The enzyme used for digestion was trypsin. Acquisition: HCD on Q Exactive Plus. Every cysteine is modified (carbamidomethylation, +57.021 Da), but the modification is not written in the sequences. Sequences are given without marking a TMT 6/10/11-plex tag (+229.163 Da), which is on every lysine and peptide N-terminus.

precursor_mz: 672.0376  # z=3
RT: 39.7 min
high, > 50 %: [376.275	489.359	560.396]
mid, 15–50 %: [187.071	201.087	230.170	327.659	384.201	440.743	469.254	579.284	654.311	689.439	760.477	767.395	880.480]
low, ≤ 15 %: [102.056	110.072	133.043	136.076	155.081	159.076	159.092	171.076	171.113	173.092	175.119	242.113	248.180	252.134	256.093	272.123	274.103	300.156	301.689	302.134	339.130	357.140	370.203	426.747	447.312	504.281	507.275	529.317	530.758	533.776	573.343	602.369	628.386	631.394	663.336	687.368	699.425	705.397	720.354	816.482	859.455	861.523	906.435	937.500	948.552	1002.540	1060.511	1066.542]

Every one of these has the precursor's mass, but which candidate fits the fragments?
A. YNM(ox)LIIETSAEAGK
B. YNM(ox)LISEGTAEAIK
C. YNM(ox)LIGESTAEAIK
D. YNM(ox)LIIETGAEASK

Final answer: C, YNM(ox)LIGESTAEAIK.

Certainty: 99%
Interpreted peaks: 376.275: y1, 489.359: y2, 560.396: y3, 689.439: y4, 760.477: y5, 861.523: y6, 948.552: y7, 507.275: b2, 654.311: b3, 767.395: b4, 880.480: b5, 937.500: b6, 1066.542: b7, 816.482: b5-CH4SO, 1002.540: b7-CH4SO, 155.081: internal-TA-H2O, 159.076: internal-GE-CO, 171.113: internal-IG, 173.092: internal-TA, 187.071: internal-GE, 201.087: internal-AE, 256.093: internal-GES-H2O, 272.123: internal-AEA, 274.103: internal-GES, 300.156: internal-IGE, 302.134: internal-TAE, 102.056: immonium E, 136.076: immonium Y, 230.170: whole tag